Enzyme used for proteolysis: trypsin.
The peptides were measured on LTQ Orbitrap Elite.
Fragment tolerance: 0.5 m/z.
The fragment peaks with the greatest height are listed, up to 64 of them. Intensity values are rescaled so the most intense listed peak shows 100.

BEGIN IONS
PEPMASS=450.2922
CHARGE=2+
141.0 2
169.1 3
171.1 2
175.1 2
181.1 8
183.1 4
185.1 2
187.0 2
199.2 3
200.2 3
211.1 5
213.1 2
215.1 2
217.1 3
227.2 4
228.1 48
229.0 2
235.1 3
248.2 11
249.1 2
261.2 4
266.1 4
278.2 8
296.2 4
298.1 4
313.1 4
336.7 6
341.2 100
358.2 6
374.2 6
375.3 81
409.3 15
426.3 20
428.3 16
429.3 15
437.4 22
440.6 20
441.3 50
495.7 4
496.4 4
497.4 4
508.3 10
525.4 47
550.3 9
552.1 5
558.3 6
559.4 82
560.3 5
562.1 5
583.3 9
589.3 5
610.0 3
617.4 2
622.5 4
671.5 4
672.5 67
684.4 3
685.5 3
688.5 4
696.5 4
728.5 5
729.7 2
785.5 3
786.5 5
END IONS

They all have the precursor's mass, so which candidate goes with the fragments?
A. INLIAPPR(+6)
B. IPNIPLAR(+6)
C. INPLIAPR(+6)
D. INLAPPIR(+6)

Result: A, INLIAPPR(+6).

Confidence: 99%
Annotated peaks:
y1 181.1
b2-NH3 211.1
b2 228.1
y2-NH3 261.2
y2 278.2
a3 313.1
y6++ 336.7
b3 341.2
y3-NH3 358.2
y3 375.3
a4 426.3
y4-H2O 428.3
b4-NH3 437.4
p-H2O++ 441.3
a5 497.4
b5-NH3 508.3
b5 525.4
y5 559.4
y5 M+1 560.3
b6 622.5
y6 672.5
y7 786.5